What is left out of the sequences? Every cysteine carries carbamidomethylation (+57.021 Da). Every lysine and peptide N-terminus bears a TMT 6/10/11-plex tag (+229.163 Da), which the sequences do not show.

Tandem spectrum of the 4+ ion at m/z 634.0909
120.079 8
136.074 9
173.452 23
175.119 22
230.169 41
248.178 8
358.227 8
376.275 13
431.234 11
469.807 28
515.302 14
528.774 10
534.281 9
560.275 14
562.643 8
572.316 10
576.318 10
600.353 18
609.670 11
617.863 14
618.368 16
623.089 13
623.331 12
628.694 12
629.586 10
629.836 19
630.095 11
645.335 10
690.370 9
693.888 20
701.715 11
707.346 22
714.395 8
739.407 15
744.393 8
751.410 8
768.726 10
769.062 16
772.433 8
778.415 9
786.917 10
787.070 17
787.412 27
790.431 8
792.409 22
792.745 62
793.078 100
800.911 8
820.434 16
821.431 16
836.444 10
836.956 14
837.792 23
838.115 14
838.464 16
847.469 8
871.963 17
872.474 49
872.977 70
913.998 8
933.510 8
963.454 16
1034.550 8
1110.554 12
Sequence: QLENYKNETILFEQQR + a sodium ion in place of a proton (+21.982 Da) (site open), probable
Protein: ATP synthase subunit b, chloroplastic (atpF, P56759) | Position in protein: 120-135 | Species: Arabidopsis thaliana | Precursor neutral mass: 2532.334 Da
Fragment ions: 175.119 y1, 431.234 y3, 560.275 y4, 707.346 y5, 820.434 y6, 933.510 y7, 1034.550 y8, 645.335 y13^3, 358.227 b1, 600.353 b3, 714.395 b4, 617.863 b6^2, 800.911 b9^2, 913.998 b11^2, 792.409 b9-NH3^2, 629.586 precursor-H2O^4, 629.836 precursor-NH3^4, 623.331 KNE[Cation:Na] internal, 120.079 imm F, 136.074 imm Y, 230.169 cleaved tag, 618.368 b6^2 M+1, 821.431 y6 M+1

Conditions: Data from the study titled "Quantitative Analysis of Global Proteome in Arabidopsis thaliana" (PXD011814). Sampled organism(s): Arabidopsis thaliana. The sample: material: seedling. The digestion used trypsin. Acquisition details: instrument Q Exactive, fragmentation HCD.